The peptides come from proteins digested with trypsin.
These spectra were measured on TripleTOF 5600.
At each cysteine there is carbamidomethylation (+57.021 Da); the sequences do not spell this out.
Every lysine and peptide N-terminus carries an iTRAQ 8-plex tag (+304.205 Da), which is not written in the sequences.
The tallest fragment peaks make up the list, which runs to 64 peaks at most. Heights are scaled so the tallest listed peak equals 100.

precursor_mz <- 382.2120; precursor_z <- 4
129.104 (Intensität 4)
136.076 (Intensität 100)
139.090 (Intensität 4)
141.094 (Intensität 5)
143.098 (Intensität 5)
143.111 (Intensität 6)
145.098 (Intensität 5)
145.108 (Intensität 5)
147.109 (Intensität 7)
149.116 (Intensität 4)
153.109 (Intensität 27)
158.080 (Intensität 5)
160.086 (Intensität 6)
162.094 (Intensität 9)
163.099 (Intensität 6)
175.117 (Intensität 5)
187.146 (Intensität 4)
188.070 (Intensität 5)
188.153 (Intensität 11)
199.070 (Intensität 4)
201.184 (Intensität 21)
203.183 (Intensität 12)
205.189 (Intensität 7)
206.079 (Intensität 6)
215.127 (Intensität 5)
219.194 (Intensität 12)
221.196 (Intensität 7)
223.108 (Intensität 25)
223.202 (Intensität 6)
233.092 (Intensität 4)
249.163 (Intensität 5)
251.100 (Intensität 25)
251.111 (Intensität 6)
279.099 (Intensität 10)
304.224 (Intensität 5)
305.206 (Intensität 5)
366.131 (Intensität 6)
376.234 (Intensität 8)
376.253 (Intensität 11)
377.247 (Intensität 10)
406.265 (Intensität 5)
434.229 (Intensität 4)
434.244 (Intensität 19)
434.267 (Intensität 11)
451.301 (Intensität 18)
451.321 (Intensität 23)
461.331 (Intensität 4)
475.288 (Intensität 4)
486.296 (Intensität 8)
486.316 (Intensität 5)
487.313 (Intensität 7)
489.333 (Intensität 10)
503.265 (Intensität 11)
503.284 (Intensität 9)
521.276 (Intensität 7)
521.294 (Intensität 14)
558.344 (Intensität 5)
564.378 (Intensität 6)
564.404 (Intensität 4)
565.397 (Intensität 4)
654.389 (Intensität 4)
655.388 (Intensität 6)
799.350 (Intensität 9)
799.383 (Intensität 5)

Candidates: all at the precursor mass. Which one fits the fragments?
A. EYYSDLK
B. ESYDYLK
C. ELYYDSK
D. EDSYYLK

Answer: B, ESYDYLK. How many b and y ions match? 2 for A, 5 for B, 1 for C and 3 for D.

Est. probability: 0.95
Assigned peaks:
imm. Y	136.076
internal SYD	366.131
a1	406.265
y1	451.321
y5^2+	503.284
b2	521.294
y2	564.404
b4	799.383